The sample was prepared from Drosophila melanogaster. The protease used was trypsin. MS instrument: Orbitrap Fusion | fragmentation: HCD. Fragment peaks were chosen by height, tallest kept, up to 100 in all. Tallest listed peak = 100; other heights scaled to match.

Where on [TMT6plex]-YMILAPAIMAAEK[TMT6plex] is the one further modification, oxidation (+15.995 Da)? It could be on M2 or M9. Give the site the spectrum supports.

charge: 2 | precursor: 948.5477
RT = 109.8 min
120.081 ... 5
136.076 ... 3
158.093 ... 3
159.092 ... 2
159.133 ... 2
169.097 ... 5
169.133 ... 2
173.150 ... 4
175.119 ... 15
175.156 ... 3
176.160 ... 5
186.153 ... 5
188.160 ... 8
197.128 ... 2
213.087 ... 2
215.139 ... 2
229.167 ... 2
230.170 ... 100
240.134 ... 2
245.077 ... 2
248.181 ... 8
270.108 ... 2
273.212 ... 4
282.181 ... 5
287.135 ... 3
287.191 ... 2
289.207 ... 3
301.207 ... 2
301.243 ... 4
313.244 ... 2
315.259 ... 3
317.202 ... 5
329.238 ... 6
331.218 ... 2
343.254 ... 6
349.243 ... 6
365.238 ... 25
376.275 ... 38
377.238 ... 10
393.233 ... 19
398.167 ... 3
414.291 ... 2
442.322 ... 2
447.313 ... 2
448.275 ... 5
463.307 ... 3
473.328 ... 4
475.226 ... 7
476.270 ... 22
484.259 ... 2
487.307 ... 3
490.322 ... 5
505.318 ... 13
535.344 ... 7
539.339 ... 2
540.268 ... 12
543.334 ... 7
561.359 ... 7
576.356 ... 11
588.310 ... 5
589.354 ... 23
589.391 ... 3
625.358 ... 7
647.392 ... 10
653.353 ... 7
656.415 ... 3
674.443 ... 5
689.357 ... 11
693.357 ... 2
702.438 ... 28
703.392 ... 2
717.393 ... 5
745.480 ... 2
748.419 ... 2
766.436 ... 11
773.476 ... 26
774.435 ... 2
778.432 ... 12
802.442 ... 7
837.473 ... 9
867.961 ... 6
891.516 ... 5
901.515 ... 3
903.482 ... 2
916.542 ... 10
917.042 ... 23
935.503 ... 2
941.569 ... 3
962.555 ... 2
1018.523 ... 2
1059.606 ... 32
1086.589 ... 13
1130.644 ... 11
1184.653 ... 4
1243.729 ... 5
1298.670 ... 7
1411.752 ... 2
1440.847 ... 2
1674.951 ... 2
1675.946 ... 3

M2, not M9, is consistent with b2 at 540.268, y5 at 778.432 and y8 at 1059.606. Localized to M2: [TMT6plex]-YM[Oxidation]ILAPAIMAAEK[TMT6plex].

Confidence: very likely
Explained peaks: intact tag at 230.170 | y1 at 376.275 | y8 at 1059.606 | b4-CH4SO at 702.438 | b5-CH4SO at 773.476 | a1 at 365.238 | b3-CH4SO at 589.354 | b2-CH4SO at 476.270 | b1 at 393.233 | y2 at 505.318 | y5 at 778.432 | b2 at 540.268 | y3 at 576.356 | b4 at 766.436 | y9 at 1130.644 | y4 at 647.392 | parent-CH4SO²⁺ at 916.542 | b5 at 837.473 | a3 at 625.358 | b3 at 653.353 | y6 at 891.516 | y10 at 1243.729 | internal LAP at 282.181 | b7-CH4SO at 941.569 | y2-H2O at 487.307 | immonium Y at 136.076 | y7 at 962.555 | internal PAIMA at 484.259 | b4-H2O at 748.419 | internal APA at 240.134